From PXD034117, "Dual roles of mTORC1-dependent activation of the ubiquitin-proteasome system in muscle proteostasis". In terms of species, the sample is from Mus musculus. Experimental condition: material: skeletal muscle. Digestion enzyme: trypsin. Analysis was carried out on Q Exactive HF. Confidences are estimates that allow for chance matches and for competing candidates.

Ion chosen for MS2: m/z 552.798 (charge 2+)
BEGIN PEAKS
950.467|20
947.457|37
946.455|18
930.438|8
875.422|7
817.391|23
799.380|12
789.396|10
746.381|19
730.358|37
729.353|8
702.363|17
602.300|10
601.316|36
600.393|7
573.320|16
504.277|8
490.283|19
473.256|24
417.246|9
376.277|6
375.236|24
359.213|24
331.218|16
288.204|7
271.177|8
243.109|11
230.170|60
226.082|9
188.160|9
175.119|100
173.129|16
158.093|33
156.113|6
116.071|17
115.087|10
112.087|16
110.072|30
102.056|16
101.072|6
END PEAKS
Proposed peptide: [+229.1629]-ENQESLR
Est. probability: 99%
Competing matches: nothing close
Mods: a TMT 6/10/11-plex tag on the N-terminus; Calculated monoisotopic mass: 1103.5774 Da; Intensity explained: 69%; Bond coverage: 6 of 6
Explained peaks: y1 = 175.119 | tag ion = 230.170 | b4 = 730.358 | b3 = 601.316 | y1-NH3 = 158.093 | y3 = 375.236 | b1 = 359.213 | b2 = 473.256 | b5 = 817.391 | y6 = 746.381 | a4 = 702.363 | imm(E) = 102.056 | a3 = 573.320 | a1 = 331.218 | imm(R-NH3) = 112.087 | b5-H2O = 799.380 | internal NQ = 243.109 | a5 = 789.396 | y4 = 504.277 | y6-NH3 = 729.353 | y2-NH3 = 271.177 | y2 = 288.204 | imm(Q) = 101.072